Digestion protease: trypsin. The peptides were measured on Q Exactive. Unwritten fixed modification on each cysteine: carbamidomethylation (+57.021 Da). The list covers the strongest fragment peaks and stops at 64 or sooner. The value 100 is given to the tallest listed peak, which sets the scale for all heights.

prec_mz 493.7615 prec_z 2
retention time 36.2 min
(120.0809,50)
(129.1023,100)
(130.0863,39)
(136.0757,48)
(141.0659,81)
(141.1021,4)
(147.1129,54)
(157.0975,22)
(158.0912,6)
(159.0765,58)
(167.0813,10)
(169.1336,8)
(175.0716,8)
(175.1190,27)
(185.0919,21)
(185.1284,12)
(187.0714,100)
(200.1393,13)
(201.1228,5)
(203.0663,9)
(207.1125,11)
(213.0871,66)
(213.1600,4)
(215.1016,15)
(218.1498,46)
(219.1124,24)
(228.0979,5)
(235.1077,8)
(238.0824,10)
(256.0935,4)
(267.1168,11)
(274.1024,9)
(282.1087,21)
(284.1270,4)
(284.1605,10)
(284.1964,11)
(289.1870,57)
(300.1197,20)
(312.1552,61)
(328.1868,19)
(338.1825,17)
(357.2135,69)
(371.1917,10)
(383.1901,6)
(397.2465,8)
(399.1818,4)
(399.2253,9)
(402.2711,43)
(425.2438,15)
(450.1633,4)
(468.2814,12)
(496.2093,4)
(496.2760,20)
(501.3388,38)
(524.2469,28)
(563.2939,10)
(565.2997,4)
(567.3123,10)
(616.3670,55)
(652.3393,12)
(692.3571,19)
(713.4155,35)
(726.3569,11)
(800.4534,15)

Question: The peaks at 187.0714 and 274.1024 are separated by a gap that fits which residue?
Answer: Here the gap is 87.0310, a match for serine (S) with its residue mass of 87.0320.

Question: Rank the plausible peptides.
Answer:
1) ADSPDVLAAK (confidence 99%)

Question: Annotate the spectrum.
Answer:
129.1023 → y1-H2O
130.0863 → y1-NH3
147.1129 → y1
157.0975 → int SP-CO
159.0765 → a2
167.0813 → int SP-H2O
175.0716 → int DS-CO
185.0919 → int SP
185.1284 → int LA
187.0714 → b2
200.1393 → y2-H2O
201.1228 → y2-NH3
203.0663 → int DS
213.0871 → int PD
213.1600 → int VL
215.1016 → int DV
218.1498 → y2
256.0935 → b3-H2O
274.1024 → b3
282.1087 → int DSP-H2O
284.1964 → int VLA
289.1870 → y3
300.1197 → int DSP
312.1552 → int PDV
328.1868 → int DVL
357.2135 → y7++
399.2253 → int DVLA
402.2711 → y4
496.2760 → int PDVLA
501.3388 → y5
567.3123 → int PDVLAA
616.3670 → y6
713.4155 → y7
800.4534 → y8

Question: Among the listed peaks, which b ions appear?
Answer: b2 and b3.

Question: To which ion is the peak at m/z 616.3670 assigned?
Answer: The peak at m/z 616.3670 is assigned to y6, which represents the last 6 residues (DVLAAK), charge 1+.

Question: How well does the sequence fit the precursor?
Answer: Compared with the calculated m/z (493.7613), the error amounts to +0.4 ppm.